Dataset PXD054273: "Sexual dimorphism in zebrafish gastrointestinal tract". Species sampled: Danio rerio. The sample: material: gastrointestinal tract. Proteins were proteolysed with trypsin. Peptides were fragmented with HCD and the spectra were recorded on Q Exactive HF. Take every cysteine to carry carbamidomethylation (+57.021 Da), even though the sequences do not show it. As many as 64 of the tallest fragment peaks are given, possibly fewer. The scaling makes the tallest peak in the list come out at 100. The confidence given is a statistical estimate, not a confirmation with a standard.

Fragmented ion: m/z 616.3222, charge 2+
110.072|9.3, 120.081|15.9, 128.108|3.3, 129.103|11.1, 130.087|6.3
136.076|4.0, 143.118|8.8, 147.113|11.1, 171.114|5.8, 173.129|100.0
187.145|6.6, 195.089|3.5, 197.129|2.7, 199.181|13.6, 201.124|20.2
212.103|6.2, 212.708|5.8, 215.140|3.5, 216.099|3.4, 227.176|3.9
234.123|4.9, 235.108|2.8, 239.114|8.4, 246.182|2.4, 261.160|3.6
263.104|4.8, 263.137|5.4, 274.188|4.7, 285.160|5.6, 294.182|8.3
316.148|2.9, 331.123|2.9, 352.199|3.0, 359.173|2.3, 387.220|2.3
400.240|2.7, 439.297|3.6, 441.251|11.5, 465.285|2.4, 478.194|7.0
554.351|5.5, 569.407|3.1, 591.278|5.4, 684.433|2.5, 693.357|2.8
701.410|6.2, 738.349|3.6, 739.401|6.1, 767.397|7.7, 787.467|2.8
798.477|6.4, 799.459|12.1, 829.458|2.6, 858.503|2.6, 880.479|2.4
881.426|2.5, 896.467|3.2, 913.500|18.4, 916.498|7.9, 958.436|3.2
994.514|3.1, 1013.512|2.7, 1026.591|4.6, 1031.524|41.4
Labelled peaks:
173.129 a2
1031.524 y8
201.124 b2
120.081 immonium F
441.251 y3
147.113 y1
129.103 y1-H2O
294.182 y2
916.498 y7
478.194 int DSQF
130.087 y1-NH3
701.410 y5
261.160 int FL
216.099 int SQ
316.148 b3
331.123 int DSQ
1013.512 y8-H2O
829.458 y6
Proposed sequence: TVDSQFLFFK
How sure: 99%
Modifications: none; Elemental formula: C60H86N12O16; Calculated mass: 1230.6285 Da; Cleavages seen: 7 of 9; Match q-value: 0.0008; Source protein: Ribosomal RNA processing protein 1 homolog A (rrp1, A0A8M9QJV2); Measured neutral mass: 1230.630 Da